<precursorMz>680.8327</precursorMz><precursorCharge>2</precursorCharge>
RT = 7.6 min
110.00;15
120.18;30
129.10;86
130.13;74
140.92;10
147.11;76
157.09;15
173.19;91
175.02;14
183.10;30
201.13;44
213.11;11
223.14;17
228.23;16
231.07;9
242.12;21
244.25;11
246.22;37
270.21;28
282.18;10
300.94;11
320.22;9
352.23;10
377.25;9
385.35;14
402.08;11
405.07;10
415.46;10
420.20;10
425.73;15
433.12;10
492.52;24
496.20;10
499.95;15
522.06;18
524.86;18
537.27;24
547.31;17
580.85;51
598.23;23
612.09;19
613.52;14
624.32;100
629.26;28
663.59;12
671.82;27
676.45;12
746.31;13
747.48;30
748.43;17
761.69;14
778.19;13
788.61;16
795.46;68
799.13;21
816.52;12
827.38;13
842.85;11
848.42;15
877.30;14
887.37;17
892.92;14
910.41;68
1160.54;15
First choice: ISSYDDRFMVK
Confidence in the match: 99%
Alternatives: nothing close
Modifications: none; Chemical formula: C60H93N15O19S; Calculated monoisotopic mass: 1359.6493 Da; Explained intensity: 52%; Backbone bonds with an ion: 8 of 10; Measured neutral mass: 1359.651 Da; Order not fixed by the main ion series: D6-F8
Labelled peaks: {"147.11": "y1", "246.22": "y2", "377.25": "y3", "795.46": "y6", "910.41": "y7", "537.27": "y8++", "1160.54": "y9", "580.85": "y9++", "624.32": "y10++", "201.13": "b2", "129.10": "y1-H2O", "228.23": "y2-H2O", "183.10": "b2-H2O", "270.21": "b3-H2O", "433.12": "b4-H2O", "173.19": "a2", "671.82": "p-H2O++", "120.18": "Imm-F"}

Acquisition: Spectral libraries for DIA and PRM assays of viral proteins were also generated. Proteins were subjected to digestion with trypsin. Measured on Orbitrap Fusion Lumos. MS2 resolution: low (0.5 m/z tolerance).